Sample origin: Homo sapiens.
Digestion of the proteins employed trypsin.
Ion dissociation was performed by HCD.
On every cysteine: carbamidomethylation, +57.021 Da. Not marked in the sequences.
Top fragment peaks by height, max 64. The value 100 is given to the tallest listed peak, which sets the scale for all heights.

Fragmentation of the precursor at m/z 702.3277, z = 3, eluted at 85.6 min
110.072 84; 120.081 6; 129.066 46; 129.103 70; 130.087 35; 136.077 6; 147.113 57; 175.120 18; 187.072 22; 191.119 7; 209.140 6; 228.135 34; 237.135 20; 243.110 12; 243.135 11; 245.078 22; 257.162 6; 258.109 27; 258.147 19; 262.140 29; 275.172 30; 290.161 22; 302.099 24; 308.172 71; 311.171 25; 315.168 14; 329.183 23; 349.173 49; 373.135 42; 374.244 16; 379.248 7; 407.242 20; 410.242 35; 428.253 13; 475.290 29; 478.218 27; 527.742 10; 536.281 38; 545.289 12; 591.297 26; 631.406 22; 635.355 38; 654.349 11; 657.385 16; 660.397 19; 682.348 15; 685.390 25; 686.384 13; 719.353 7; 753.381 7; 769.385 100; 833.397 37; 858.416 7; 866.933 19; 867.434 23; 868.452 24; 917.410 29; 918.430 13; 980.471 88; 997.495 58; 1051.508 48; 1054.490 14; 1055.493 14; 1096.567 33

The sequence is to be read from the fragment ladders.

The 3+ precursor at m/z 702.3277 corresponds to a neutral mass of 2103.961 Da.

Here is the y series, read from the C-terminus and starting from water plus a proton (19.018):
y1 147.113: +128.095 = K
y2 262.140: +115.027 = D
y3 349.173: +87.033 = S
y4 478.218: +129.045 = E
y5 591.297: +113.079 = L/I
y6 719.353: +128.056 = Q
y7 833.397: +114.044 = N
y8 980.471: +147.074 = F
y9 1051.508: +71.037 = A
From the final y ion to the whole peptide (MH+): 1053.46 = residues not identified by this step

b series, N-terminal residue first, counted from a proton (1.007):
b ion 129.066: +128.059 = a gap that may be Q, or A + G (this step gives no order)
b ion 258.109: +129.043 = E
b ion 373.135: +115.026 = D
b ion 917.410: +544.275 = residues not identified by this step

Joining the ladders at b 917.410 and y 1051.508: 137.06 = H

So far the sequence reads [128.059 Da]ED[544.275 Da]HAFNQLESDK, with masses in place of the unread parts. Read L as L or I.

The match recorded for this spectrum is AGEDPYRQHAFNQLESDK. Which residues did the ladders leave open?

128.059 Da is AG, whose residues add up to 128.059.
544.275 Da is PYRQ, whose residues add up to 544.276.
The peptide's calculated mass is 2103.961 Da.

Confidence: 99%
Interpreted peaks:
m/z 147.113: y1 +K
m/z 262.140: y2 +D
m/z 349.173: y3 +S
m/z 478.218: y4 +E
m/z 591.297: y5 +L
m/z 719.353: y6 +Q
m/z 833.397: y7 +N
m/z 980.471: y8 +F
m/z 1051.508: y9 +A
m/z 866.933: y14++
m/z 129.066: b2 +AG
m/z 258.109: b3 +E
m/z 373.135: b4 +D
m/z 917.410: b8
m/z 1054.490: b9 +H
m/z 527.742: b9++
m/z 129.103: y1-H2O
m/z 130.087: y1-NH3
m/z 858.416: y14-NH3++
m/z 302.099: internal-GED
m/z 545.289: internal-PYRQ
m/z 682.348: internal-PYRQH
m/z 753.381: internal-PYRQHA
m/z 110.072: imm(H)
m/z 120.081: imm(F)
m/z 136.077: imm(Y)
m/z 867.434: y14++ isotope
m/z 1055.493: b9 isotope